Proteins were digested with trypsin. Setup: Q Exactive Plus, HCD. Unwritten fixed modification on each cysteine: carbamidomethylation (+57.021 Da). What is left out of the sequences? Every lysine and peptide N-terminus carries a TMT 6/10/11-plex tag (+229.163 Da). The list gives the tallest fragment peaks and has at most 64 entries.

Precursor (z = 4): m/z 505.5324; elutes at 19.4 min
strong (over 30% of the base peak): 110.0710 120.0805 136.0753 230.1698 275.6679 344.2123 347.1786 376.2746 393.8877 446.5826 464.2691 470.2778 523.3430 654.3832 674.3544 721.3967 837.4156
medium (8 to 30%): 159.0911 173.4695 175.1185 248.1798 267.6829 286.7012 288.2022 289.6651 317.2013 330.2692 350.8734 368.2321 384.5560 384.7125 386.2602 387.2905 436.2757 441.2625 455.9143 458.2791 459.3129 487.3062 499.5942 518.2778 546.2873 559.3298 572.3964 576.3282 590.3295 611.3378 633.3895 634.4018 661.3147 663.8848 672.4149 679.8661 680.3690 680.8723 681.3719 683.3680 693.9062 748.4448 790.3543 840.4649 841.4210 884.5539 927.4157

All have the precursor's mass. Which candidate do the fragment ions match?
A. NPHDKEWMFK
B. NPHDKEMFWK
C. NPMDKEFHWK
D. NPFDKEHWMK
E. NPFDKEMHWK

Option A. Tally of matched b and y ions: 16 for A, 11 for B, 3 for C, 3 for D and 3 for E.

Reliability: 99%
Peak identities:
| m/z | ion |
|---|---|
| 110.07 | immonium H |
| 120.08 | immonium F |
| 159.09 | immonium W |
| 230.17 | tag ion |
| 289.67 | b3^2+ |
| 344.21 | b1 |
| 347.18 | b4^2+ |
| 350.87 | b5^3+ |
| 376.27 | y1 |
| 393.89 | b6^3+ |
| 441.26 | b2 |
| 455.91 | b7^3+ |
| 459.31 | internal KE-CO |
| 487.31 | internal KE |
| 499.59 | b8^3+ |
| 523.34 | y2 |
| 590.33 | b6^2+ |
| 654.38 | y3 |
| 663.88 | y6^2+ |
| 683.37 | b7^2+ |
| 721.40 | y7^2+ |
| 840.46 | y4 |